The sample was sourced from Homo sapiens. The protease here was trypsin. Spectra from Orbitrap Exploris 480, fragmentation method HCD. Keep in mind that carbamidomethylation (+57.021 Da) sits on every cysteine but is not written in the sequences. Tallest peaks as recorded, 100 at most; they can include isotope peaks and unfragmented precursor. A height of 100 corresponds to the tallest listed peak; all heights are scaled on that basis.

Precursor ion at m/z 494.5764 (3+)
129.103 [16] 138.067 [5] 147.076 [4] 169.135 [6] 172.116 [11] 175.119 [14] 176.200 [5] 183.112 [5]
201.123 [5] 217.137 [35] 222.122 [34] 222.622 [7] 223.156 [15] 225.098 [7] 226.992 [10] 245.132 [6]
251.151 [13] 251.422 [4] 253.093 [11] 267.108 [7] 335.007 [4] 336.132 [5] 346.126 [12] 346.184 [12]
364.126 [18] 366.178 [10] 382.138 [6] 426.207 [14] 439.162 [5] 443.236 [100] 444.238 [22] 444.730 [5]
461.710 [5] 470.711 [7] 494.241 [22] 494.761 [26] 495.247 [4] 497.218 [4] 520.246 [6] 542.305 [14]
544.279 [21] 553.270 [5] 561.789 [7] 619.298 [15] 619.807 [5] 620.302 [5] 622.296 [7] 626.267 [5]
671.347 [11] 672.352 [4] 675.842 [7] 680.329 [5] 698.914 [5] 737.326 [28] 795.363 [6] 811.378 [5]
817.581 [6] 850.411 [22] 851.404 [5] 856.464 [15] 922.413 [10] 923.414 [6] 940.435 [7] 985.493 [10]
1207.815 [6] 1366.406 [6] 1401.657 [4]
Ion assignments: 175.119: y(1) | 346.184: y(3) | 443.236: y(4) | 222.122: y(4)^2 | 542.305: y(5) | 671.347: y(6) | 856.464: y(8) | 561.789: y(10)^2 | 619.298: y(11)^2 | 675.842: y(12)^2 | 245.132: b(2) | 497.218: b(4) | 626.267: b(5) | 811.378: b(7) | 470.711: b(8)^2 | 520.246: b(9)^2 | 426.207: y(4)-NH3 | 553.270: y(10)-NH3^2 | 922.413: b(8)-H2O | 461.710: b(8)-H2O^2 | 217.137: a(2) | 225.098: int DH-CO | 253.093: int DH | 267.108: int HE | 364.126: int DHE-H2O | 366.178: int LDH | 382.138: int DHE | 222.622: y(4)^2+i | 444.238: y(4)+i | 672.352: y(6)+i | 923.414: b(8)-H2O+i
Rank 1: MLDHEGKEVPGNR, almost certain, 99%
Modified residues: none
Elemental formula: C61H100N20O21S
Calculated monoisotopic mass: 1480.7093 Da
Share of listed intensity explained: 57%
Bond coverage: 10 of 12
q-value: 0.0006
Residues whose order the peaks leave open: G6-K7, G11-N12